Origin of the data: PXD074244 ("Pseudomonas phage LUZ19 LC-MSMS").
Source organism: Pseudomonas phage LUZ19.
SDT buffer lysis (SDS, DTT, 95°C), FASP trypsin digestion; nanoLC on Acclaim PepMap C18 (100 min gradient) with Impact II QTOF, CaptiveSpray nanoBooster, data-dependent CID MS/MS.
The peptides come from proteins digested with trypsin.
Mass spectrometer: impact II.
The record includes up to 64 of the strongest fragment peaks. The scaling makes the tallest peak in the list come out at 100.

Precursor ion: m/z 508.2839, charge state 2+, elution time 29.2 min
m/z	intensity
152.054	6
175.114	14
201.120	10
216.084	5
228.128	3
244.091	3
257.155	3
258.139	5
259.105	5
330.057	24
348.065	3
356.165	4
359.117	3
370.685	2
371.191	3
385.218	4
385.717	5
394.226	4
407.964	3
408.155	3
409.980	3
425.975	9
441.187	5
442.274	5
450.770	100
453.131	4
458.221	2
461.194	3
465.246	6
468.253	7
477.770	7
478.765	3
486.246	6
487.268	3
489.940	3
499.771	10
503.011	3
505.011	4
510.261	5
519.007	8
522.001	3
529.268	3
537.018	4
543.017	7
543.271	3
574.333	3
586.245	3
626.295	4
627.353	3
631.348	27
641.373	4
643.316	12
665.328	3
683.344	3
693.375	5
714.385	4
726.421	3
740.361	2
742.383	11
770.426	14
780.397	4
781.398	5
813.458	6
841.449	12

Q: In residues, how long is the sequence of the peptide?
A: It has 9 residues.

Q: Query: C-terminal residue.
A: R, arginine.

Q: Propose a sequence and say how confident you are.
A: {"DLRGSNVVR": "confident"}

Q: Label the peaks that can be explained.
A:
m/z 574.333: y5+
m/z 631.348: y6+
m/z 394.226: y7++
m/z 450.770: y8++
m/z 385.218: b3+
m/z 529.268: b5+
m/z 643.316: b6+
m/z 742.383: b7+
m/z 841.449: b8+
m/z 770.426: y7-NH3+
m/z 385.717: y7-NH3++
m/z 626.295: b6-NH3+
m/z 201.120: a2+
m/z 714.385: a7+
m/z 813.458: a8+
m/z 499.771: p-NH3++

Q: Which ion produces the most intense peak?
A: The annotation at m/z 450.770 is y8++, which stands for the last 8 residues (LRGSNVVR), charge 2+.

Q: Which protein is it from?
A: Major capsid protein (gp32, A9J7B7), residues 48 to 56.

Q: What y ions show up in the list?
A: y5, y6, y7 and y8.

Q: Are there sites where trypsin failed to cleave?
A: Yes, 1: after R3.